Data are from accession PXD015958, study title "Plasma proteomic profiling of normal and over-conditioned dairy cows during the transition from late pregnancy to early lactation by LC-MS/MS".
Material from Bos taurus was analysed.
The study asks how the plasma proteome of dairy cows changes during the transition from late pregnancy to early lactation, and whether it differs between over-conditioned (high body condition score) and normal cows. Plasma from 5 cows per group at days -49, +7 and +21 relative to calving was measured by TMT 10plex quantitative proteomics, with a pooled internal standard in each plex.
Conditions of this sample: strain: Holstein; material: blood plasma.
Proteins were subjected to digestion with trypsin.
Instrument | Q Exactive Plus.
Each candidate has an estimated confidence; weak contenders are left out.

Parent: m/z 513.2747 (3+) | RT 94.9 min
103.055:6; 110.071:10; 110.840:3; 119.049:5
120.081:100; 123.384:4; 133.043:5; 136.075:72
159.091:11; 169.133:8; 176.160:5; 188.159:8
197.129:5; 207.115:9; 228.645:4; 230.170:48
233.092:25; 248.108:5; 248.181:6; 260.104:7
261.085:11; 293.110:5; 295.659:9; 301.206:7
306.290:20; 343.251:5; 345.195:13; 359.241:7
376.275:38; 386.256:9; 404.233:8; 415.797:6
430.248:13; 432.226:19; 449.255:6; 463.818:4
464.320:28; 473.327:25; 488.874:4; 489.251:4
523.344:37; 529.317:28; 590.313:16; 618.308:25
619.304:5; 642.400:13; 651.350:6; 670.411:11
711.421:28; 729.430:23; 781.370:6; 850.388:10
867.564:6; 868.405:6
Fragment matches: y1 +K(tmt) (376.28); y2 +F (523.34); y3 +F (670.41); b1 +(tmt)-D (345.20); b2 +S (432.23); b3 +W (618.31); b4 +Y (781.37); b5 +S (868.41); b5-H2O (850.39); a2 (404.23); a3 (590.31); Imm-F (120.08); Imm-Y (136.08); Imm-W (159.09); cleaved tag (230.17)
Proposed peptide: (tmt)-DSWYSFFK(tmt)
Probability correct: 99%
Elemental formula: C70[13C]8H106N12[15N]2O18
Calculated monoisotopic mass: 1536.8019 Da
Explained intensity: 52%
Cleavages seen: 7 of 7
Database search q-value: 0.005
Organism: Bos taurus
Cleavage: one end was not made by the enzyme